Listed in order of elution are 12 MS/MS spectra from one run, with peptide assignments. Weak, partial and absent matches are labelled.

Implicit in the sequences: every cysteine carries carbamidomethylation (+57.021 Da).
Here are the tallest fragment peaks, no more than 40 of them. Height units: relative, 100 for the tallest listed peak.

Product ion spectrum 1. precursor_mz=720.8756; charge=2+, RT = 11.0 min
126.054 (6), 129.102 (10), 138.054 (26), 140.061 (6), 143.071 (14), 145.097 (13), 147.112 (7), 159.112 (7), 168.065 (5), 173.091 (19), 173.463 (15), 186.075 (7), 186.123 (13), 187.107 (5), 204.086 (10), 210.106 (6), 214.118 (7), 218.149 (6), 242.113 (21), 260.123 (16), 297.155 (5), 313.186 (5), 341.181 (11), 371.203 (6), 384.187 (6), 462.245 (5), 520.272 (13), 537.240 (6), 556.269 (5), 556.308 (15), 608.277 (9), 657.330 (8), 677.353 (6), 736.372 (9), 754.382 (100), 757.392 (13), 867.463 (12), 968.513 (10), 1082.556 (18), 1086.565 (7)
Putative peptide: TASVNTIPHSSGAAK
Match confidence: confident
Close rivals: none
Modifications: none
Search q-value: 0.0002
Ion assignments:
y1-H2O 129.102
a2 145.097
y1 147.112
int. SV-CO 159.112
b2 173.091
int. VN-CO 186.123
int. SV 187.107
int. VN 214.118
y2 218.149
b3-H2O 242.113
b3 260.123
b4-H2O 341.181
y6 520.272
int. PHSSGA 537.240
b6-H2O 556.269
y7 657.330
y8-H2O 736.372
y8 754.382
y9 867.463
y10 968.513
y11 1082.556

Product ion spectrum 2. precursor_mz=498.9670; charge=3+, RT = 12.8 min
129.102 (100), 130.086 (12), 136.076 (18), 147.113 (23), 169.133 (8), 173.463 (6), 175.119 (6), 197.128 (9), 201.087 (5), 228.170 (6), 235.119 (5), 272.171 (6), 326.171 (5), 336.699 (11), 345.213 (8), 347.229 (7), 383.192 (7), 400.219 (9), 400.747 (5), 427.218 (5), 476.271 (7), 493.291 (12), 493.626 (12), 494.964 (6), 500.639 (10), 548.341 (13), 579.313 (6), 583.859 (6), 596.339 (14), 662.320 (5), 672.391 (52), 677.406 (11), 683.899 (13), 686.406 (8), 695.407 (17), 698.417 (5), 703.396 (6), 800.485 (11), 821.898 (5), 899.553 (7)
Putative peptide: KAEAPVVKPVETVK
Match confidence: confident
Close rivals: none
Modifications: none
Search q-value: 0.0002
Ion assignments:
y1-H2O 129.102
y1-NH3 130.086
y1 147.113
int. PV-CO 169.133
int. PV 197.128
int. AE 201.087
y2-H2O 228.170
int. PVE 326.171
y6++ 336.699
y3 347.229
b4-NH3 383.192
b4 400.219
y7++ 400.747
int. PVET 427.218
y4 476.271
p-NH3+++ 493.291
p-NH3+++ isotope 493.626
y10++ 548.341
b6-NH3 579.313
y11++ 583.859
b6 596.339
y6 672.391
y13++ 683.899
b7 695.407
y7 800.485
y8 899.553

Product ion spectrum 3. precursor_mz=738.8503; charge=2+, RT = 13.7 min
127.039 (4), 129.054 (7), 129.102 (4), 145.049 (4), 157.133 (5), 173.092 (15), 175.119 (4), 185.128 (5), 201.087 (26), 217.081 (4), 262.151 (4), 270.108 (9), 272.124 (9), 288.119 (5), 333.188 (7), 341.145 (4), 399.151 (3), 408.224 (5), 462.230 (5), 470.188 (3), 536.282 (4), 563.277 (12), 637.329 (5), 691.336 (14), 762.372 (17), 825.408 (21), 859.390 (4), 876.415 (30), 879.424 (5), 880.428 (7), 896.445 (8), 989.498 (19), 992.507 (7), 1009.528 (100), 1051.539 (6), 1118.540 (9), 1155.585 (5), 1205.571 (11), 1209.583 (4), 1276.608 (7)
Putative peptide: AEASELNAQTEASR
Match confidence: confident
Close rivals: none
Modifications: none
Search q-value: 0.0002
Ion assignments:
a2 173.092
y1 175.119
b2 201.087
int. SE 217.081
y2 262.151
int. EAS-H2O 270.108
b3 272.124
int. EAS 288.119
y3 333.188
b4-H2O 341.145
y4 462.230
b5-H2O 470.188
y5 563.277
y6 691.336
y7 762.372
y8-NH3 859.390
y8 876.415
y9 989.498
y10 1118.540
y11 1205.571
y12 1276.608

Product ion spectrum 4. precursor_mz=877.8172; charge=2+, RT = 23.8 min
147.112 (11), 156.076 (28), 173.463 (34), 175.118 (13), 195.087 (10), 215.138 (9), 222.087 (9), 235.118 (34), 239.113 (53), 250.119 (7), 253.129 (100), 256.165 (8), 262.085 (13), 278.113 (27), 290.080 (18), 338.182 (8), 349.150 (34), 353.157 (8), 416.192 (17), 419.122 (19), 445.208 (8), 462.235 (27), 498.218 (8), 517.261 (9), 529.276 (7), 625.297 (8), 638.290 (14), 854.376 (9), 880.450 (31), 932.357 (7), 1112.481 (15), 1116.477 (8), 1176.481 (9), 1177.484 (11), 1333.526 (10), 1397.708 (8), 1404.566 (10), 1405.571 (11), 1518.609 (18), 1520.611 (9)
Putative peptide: CEECPFGYSGM[Oxidation]NCK
Match confidence: fairly confident
Close rivals: none
Modifications: oxidation on M11
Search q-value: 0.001
Ion assignments:
y1 147.112
a2 262.085
b2 290.080
b3 419.122
y8 932.357
y10-CH4SO 1112.481
y10 1176.481
y10 isotope 1177.484

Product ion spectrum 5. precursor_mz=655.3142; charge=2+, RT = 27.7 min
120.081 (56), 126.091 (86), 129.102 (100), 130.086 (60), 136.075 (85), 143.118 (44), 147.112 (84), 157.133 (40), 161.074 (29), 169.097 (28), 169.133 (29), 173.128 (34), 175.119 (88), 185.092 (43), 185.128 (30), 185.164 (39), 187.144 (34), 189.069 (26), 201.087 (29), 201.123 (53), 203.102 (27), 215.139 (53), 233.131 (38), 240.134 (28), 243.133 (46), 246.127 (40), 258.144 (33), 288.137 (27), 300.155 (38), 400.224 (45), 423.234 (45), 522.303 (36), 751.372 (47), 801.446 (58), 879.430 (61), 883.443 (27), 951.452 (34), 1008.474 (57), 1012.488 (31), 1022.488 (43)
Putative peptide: GMVAANDGNFSVK
Match confidence: fairly confident
Close rivals: none
Modifications: none
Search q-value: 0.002
Ion assignments:
immonium F 120.081
y1-H2O 129.102
y1-NH3 130.086
y1 147.112
a2 161.074
b2 189.069
b3 288.137
y9 951.452
y10 1022.488
Probable second peptide in the scan: ADIEQNDVTFR (2+, m/z 654.32): y1 175.119, b3 300.155, y3 423.234, y4 522.303, y6 751.372, y7 879.430, y8 1008.474

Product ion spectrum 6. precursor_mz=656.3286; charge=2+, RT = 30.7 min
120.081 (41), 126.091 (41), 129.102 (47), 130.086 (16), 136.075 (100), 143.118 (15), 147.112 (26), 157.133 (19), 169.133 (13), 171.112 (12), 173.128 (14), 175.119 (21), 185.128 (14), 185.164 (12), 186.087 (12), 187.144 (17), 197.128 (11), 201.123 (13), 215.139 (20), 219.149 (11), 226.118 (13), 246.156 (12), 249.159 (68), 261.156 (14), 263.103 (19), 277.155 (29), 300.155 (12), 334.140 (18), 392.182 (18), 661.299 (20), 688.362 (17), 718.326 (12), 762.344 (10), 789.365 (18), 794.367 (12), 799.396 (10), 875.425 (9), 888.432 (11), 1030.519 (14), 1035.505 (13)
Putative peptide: YLFVAGYHDAR
Match confidence: confident
Close rivals: none
Modifications: none
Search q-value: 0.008
Ion assignments:
immonium F 120.081
immonium Y 136.075
int. VA-CO 143.118
int. VA 171.112
y1 175.119
y2 246.156
a2 249.159
b2 277.155
y5 661.299
y6 718.326
y7 789.365
y8 888.432
y9 1035.505

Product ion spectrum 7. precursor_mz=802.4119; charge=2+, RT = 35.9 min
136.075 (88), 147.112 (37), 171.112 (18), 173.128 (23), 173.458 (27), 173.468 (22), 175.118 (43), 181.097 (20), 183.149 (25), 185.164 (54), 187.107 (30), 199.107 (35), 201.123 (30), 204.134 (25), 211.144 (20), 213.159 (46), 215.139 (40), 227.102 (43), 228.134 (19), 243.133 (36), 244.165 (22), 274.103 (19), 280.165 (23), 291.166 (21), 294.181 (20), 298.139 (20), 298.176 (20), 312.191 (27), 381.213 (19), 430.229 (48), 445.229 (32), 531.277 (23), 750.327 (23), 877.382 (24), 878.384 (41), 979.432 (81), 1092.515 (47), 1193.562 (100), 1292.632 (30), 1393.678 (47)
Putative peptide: LPTVTLTQEESTER
Match confidence: confident
Close rivals: none
Modifications: none
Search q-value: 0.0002
Ion assignments:
y1 175.118
a2 183.149
b2 211.144
int. PTV-H2O 280.165
b3-H2O 294.181
int. PTV 298.176
b3 312.191
y6 750.327
y7 878.384
y8 979.432
y9 1092.515
y10 1193.562
y11 1292.632
y12 1393.678

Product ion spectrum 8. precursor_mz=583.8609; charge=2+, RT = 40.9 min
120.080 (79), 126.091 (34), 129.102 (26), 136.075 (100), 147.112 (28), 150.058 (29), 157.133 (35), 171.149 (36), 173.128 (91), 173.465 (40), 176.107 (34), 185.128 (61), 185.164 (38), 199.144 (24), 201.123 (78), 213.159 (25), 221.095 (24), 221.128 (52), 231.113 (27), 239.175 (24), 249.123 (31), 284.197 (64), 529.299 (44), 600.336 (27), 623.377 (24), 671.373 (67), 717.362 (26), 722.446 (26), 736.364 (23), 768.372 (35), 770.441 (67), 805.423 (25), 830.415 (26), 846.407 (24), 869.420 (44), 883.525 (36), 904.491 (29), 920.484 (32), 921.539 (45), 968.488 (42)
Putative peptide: LAVLVAAPEGVK
Match confidence: confident
Close rivals: none
Modifications: none
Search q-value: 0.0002
Ion assignments:
y1-H2O 129.102
y1 147.112
a2 157.133
b2 185.128
b3 284.197
y5 529.299
y6 600.336
y7 671.373
y8 770.441
y9 883.525
b10 921.539

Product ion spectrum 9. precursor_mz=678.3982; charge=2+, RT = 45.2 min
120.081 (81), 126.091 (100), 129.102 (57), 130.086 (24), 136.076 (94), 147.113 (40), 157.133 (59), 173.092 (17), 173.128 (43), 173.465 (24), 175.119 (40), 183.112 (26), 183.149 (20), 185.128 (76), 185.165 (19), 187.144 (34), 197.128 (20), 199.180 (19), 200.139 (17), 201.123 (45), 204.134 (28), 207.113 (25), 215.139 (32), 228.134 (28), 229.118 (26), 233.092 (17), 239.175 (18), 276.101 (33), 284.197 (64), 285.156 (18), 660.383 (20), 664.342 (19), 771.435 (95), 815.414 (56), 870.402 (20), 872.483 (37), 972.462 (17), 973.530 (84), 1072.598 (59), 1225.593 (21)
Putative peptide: ALVVTTPEVSAIR
Match confidence: leaning
Close rivals: AIVVTTPEVSAIR [doubtful]
These differ only by I and L, which have the same mass.
Ion assignments, assuming the first:
a2 157.133
y1 175.119
b2 185.128
b3 284.197
y7 771.435
y8 872.483
y9 973.530
y10 1072.598

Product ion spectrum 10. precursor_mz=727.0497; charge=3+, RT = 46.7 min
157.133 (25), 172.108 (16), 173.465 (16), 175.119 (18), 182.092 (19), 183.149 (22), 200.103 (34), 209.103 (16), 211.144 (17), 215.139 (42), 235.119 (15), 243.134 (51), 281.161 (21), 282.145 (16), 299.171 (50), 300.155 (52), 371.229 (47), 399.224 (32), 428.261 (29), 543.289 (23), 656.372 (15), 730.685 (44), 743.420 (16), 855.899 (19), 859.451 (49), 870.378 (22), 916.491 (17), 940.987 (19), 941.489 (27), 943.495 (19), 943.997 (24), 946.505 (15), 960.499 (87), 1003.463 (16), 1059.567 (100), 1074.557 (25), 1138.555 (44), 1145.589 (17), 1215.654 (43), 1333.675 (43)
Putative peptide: QAVPLINPHAPLVGTGM[Oxidation]EYR
Match confidence: doubtful
Close rivals: QAVPLINPHAPIVGTGM[Oxidation]EYR [doubtful]
These differ only by I and L, which have the same mass.
Ion assignments, assuming the first:
a2 172.108
y1 175.119
b2-H2O 182.092
b2 200.103
b3-H2O 281.161
b3-NH3 282.145
b3 299.171
y17++ 940.987
y17++ isotope 941.489
y10-CH4SO 1074.557
y10 1138.555
y11-CH4SO 1145.589

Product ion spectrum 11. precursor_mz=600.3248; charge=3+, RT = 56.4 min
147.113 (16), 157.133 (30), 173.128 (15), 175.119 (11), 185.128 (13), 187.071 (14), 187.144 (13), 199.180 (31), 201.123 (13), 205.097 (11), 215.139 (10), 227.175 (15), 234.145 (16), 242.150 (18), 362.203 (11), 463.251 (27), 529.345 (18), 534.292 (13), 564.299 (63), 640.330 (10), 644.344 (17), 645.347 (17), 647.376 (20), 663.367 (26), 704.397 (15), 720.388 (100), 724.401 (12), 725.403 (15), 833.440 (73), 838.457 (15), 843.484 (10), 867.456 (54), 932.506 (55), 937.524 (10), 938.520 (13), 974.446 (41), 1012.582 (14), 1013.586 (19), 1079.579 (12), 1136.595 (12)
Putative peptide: KYEIIGEVFGVTTQSK
Match confidence: confident
Close rivals: none
Modifications: none
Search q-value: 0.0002
Ion assignments:
y1 147.113
int. VT-CO 173.128
int. GE 187.071
int. II-CO 199.180
int. VT 201.123
int. FG 205.097
int. II 227.175
y2 234.145
y3 362.203
y4 463.251
b4 534.292
y5 564.299
b5 647.376
y6 663.367
b6 704.397
y7 720.388
b7 833.440
y8 867.456
b8 932.506
b9 1079.579
b10 1136.595

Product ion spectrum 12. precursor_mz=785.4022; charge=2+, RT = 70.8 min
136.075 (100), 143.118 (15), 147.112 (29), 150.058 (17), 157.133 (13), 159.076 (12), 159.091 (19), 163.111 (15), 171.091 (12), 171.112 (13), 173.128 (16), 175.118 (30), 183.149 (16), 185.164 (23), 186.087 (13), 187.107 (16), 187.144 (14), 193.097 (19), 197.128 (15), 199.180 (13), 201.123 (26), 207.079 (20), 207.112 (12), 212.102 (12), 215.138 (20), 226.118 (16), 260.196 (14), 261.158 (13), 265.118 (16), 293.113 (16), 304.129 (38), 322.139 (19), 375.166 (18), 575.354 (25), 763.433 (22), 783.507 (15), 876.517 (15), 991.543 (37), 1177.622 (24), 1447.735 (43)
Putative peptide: GYTAWDITSPAFLK
Match confidence: confident
Close rivals: none
Modifications: none
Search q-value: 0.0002
Ion assignments:
immonium Y 136.075
y1 147.112
immonium W 159.091
int. IT-CO 187.144
a2 193.097
int. IT-H2O 197.128
int. IT 215.138
y2 260.196
int. FL 261.158
int. YT 265.118
b3-H2O 304.129
b3 322.139
b4-H2O 375.166
y5 575.354
y7 763.433
y8 876.517
y9 991.543
y10 1177.622

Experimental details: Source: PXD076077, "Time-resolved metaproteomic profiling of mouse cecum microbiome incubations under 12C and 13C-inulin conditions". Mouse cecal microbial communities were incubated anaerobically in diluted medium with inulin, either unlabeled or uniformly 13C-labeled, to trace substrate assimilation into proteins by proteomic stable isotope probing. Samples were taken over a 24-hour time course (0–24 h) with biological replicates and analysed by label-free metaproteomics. The protease used was trypsin. The mass spectrometer used was Orbitrap Fusion, with HCD as the fragmentation method.